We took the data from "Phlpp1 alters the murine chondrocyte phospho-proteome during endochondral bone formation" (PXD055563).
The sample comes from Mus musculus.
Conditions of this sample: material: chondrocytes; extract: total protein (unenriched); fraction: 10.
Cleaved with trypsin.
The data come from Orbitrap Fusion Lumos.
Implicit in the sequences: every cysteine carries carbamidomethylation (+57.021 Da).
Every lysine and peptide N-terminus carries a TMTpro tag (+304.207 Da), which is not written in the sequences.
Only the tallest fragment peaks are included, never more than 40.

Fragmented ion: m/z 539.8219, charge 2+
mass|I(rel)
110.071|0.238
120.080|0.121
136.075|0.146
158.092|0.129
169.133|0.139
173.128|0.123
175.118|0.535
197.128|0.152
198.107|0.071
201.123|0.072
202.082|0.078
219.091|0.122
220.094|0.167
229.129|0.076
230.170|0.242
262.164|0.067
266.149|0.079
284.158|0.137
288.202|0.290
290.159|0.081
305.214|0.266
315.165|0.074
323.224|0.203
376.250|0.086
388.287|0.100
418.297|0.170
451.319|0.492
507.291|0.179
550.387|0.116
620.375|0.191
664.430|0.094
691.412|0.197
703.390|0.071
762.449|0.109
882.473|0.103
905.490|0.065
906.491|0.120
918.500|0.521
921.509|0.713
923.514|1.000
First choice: AMIAAAAR, 0.99
Modifications: only the fixed ones; Elemental formula: C40[13C]7H84N12[15N]2O12S; Error: +0.3 ppm; Matched intensity: 23%; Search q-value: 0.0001; Order not fixed by the main ion series: none
Peak assignments: 158.092: y1-NH3; 175.118: y1; 229.129: y2-NH3; 305.214: tag ion; 376.250: b1; 507.291: b2; 620.375: b3; 691.412: b4; 703.390: y7; 762.449: b5